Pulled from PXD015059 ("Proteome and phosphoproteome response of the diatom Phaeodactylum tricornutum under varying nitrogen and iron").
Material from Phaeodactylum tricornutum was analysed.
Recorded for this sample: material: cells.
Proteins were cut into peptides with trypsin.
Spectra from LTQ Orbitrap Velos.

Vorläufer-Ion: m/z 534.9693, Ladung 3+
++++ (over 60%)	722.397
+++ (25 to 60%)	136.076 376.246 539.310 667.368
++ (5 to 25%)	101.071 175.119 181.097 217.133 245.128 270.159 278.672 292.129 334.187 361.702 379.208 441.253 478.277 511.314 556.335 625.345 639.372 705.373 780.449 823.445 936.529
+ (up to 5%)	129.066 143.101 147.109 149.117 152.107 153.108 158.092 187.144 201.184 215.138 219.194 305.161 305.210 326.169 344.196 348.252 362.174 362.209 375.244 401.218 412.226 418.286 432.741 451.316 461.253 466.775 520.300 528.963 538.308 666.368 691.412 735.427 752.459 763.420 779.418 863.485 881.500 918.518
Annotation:
722.397 → y6+
667.368 → b3+
376.246 → b1+
539.310 → b2+
136.076 → immonium Y
625.345 → y5+
478.277 → y4+
780.449 → b4+
823.445 → y7+
245.128 → internal PF
101.071 → immonium Q
217.133 → internal PF-CO
361.702 → y6++
936.529 → y8+
379.208 → y3+
511.314 → a2+
639.372 → a3+
175.119 → y1+
292.129 → internal YQ
705.373 → y6-NH3+
305.210 → tag ion
344.196 → internal PFV
752.459 → a4+
215.138 → internal LT
881.500 → b5+
863.485 → b5-H2O+
348.252 → a1+
461.253 → y4-NH3+
918.518 → y8-H2O+
158.092 → y1-NH3+
187.144 → internal LT-CO
528.963 → precursor-H2O+++
305.161 → y2-NH3+
763.420 → b4-NH3+
401.218 → internal PFVG
412.226 → y7++
Best match: (itraq8)-AYQLTPFVGFR
Probability: 99%
Monoisotopic mass: 1601.8873 Da
Error: -0.7 ppm
Cleavages seen: 9 of 10
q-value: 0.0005
From protein: Uncharacterized protein (PHATRDRAFT_54686, B7G2A6)
Position in protein: 153-163
Species: Phaeodactylum tricornutum
Observed mass: 1601.886 Da
Order not fixed by the main ion series: G9-F10